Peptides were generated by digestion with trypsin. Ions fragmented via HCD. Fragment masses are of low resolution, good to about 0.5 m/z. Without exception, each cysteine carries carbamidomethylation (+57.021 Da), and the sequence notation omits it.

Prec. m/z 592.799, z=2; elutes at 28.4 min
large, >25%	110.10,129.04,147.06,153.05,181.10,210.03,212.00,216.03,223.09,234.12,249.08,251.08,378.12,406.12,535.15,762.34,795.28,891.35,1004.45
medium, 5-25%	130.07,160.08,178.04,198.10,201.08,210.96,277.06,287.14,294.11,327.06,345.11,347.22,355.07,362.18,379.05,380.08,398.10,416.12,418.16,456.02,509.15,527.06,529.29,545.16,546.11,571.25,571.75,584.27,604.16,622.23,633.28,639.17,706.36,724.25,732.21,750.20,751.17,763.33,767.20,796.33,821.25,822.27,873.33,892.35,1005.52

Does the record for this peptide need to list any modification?
Yes. On the peptide: carbamylation on the N-terminus.

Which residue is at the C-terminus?
K = lysine.

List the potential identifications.
[+43.0058]-HIEESQALSK
Match confidence: fairly high, 90%

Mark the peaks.
110.10: Imm-H, 129.04: y1-H2O, 147.06: y1, 153.05: a1, 181.10: b1, 216.03: y2-H2O, 234.12: y2, 294.11: b2, 347.22: y3, 418.16: y4, 529.29: y5-NH3, 633.28: y6, 639.17: b5, 750.20: b6-NH3, 762.34: y7, 763.33: y7+i, 767.20: b6, 821.25: b7-NH3, 822.27: b7-NH3+i, 873.33: y8-H2O, 891.35: y8, 892.35: y8+i, 1004.45: y9, 1005.52: y9+i

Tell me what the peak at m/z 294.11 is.
The annotation at m/z 294.11 is b2, which stands for the first 2 residues (HI), charge 1+.